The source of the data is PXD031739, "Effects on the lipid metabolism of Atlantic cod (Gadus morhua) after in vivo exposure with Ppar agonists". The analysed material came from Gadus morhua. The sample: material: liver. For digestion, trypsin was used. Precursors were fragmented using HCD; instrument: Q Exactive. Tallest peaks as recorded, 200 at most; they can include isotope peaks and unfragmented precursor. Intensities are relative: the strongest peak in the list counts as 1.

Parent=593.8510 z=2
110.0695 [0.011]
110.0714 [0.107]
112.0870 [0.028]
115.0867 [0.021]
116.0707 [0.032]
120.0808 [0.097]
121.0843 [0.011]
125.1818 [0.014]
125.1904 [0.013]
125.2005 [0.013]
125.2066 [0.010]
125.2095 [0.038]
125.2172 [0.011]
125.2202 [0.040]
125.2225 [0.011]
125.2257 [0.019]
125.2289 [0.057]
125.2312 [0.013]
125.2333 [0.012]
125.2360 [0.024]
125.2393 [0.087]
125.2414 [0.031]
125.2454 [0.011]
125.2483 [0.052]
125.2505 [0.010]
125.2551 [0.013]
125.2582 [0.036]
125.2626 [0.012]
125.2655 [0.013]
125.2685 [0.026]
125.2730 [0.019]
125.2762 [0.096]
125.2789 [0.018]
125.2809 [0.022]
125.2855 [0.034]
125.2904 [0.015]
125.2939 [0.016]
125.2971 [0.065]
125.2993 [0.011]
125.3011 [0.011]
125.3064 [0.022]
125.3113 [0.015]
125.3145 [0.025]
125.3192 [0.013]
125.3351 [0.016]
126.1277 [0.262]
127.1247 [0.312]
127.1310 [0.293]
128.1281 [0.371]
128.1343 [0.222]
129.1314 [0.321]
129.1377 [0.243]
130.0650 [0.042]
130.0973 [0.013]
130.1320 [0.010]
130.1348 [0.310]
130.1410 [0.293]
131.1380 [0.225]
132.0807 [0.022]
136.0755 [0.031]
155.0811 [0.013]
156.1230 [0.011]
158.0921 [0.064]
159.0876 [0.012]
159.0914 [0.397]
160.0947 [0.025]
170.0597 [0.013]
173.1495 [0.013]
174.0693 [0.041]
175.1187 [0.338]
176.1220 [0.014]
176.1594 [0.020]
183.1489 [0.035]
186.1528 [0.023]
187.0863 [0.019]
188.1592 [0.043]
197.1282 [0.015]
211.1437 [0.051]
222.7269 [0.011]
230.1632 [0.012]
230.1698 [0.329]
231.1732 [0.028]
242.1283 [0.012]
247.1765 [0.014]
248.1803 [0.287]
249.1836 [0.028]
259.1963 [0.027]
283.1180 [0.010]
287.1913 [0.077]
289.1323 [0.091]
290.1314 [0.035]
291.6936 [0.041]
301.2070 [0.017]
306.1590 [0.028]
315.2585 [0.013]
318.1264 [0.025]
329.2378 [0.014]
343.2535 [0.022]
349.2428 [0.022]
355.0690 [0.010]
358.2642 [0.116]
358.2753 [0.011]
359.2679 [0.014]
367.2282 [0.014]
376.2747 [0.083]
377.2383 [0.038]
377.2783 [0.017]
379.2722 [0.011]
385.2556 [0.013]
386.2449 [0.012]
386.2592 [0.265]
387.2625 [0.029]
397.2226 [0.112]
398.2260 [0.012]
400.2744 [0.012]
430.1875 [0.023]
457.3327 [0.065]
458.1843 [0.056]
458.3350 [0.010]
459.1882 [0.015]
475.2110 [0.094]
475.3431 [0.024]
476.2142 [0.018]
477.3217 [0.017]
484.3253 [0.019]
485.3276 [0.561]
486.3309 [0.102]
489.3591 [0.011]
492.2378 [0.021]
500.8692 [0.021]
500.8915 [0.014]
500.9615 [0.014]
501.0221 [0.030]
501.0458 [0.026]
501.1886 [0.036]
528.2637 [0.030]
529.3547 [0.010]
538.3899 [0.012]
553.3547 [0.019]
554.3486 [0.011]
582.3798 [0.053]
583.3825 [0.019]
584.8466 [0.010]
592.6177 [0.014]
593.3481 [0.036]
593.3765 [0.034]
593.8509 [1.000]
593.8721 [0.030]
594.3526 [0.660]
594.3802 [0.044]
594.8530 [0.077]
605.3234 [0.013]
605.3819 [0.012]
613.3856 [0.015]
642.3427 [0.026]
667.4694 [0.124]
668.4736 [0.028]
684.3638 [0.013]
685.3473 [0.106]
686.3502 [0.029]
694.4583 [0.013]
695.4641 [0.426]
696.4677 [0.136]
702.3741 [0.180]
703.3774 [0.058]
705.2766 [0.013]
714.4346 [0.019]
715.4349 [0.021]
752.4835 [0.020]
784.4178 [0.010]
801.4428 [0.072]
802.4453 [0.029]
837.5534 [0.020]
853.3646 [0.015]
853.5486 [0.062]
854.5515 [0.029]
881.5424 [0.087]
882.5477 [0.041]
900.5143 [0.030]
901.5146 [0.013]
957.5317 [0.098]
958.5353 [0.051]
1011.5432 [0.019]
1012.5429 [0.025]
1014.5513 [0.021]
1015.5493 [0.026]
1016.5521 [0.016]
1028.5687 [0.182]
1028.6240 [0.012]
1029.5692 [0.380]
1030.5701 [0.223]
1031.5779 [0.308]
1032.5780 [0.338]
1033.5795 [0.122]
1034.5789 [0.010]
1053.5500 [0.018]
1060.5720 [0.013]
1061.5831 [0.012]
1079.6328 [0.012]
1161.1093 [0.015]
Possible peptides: {"[TMT6plex]-GVVPLWMR": "99%"}
Molecular formula: C53[13C]4H92N13[15N]O11S
Theoretical neutral mass: 1185.6895 Da
Precursor mass error: -1.7 ppm
Explained intensity: 65%
Bonds covered: 7 of 7
Species: Gadus morhua
Fragment ions:
175.1187,y1
306.1590,y2
492.2378,y3
605.3234,y4
702.3741,y5
801.4428,y6
900.5143,y7
287.1913,b1
386.2592,b2
485.3276,b3
582.3798,b4
695.4641,b5
881.5424,b6
158.0921,y1-NH3
289.1323,y2-NH3
475.2110,y3-NH3
685.3473,y5-NH3
784.4178,y6-NH3
259.1963,a1
358.2642,a2
457.3327,a3
667.4694,a5
853.5486,a6
584.8466,prec-H2O 2+
593.8509,prec 2+
183.1489,int PL-CO
197.1282,int VP
211.1437,int PL
290.1314,int WM-CO
318.1264,int WM
397.2226,int PLW
528.2637,int PLWM
112.0870,imm R-NH3
159.0914,imm W
230.1698,intact tag
126.1277,tag reporter
127.1247,tag reporter
127.1310,tag reporter
128.1281,tag reporter
128.1343,tag reporter
129.1314,tag reporter
129.1377,tag reporter
130.1320,tag reporter
130.1348,tag reporter
130.1410,tag reporter
131.1380,tag reporter
160.0947,imm W isotope
176.1220,y1 isotope
231.1732,intact tag isotope
359.2679,a2 isotope
387.2625,b2 isotope
398.2260,int PLW isotope
458.3350,a3 isotope
476.2142,y3-NH3 isotope
486.3309,b3 isotope
583.3825,b4 isotope
594.3526,prec 2+ isotope
594.8530,prec 2+ 2nd isotope
668.4736,a5 isotope
686.3502,y5-NH3 isotope
696.4677,b5 isotope
703.3774,y5 isotope
802.4453,y6 isotope
854.5515,a6 isotope
882.5477,b6 isotope
901.5146,y7 isotope